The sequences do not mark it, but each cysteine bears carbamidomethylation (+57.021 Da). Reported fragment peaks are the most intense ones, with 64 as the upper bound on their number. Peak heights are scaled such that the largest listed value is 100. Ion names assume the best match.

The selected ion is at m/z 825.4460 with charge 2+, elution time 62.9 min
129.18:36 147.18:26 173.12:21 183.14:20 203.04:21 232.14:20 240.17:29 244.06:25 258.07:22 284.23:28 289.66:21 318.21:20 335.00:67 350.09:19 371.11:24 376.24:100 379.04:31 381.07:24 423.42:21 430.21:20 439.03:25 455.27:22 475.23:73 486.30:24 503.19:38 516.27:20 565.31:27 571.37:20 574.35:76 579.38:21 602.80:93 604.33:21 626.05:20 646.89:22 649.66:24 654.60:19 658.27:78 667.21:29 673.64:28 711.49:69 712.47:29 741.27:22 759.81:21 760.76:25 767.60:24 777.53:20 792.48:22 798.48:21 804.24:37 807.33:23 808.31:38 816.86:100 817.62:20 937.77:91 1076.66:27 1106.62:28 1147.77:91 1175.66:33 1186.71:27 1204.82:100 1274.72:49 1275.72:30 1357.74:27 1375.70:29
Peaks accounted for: 147.18 y1 +K | 376.24 y3 +TQ | 574.35 y5 +VV | 711.49 y6 +H | 937.77 y8 +LL | 1147.77 y10 +PI | 1204.82 y11 +G | 602.80 y11++ | 667.21 y12++ +Q | 203.04 b2 +DS | 318.21 b3 +D | 503.19 b5 +QG | 1076.66 b10 | 1175.66 b11 +V | 1274.72 b12 +V | 1375.70 b13 +T | 129.18 y1-H2O | 486.30 b5-NH3 | 1357.74 b13-H2O | 798.48 a8 | 475.23 y4 or a5 | 816.86 precursor-H2O++ | 712.47 y6 iso1 | 1275.72 b12 iso1
Peptide candidates:
#1 DSDQGPILLHVVTQK: confident, 99%
Elemental formula: C72H120N20O24
Monoisotopic mass: 1648.8784 Da
Mass error: -0.6 ppm
Intensity explained: 54%
Taxon: Methylorubrum extorquens
Stretches of unproven order: D1-S2, P6-I7

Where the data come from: organism=Methylorubrum extorquens PA1. The sample: strain: PA1; material: bacterial cells. Proteolysis was carried out with trypsin. The mass spectrometer used was Orbitrap Fusion, with HCD as the fragmentation method. Expect fragment mass errors of up to 0.5 m/z.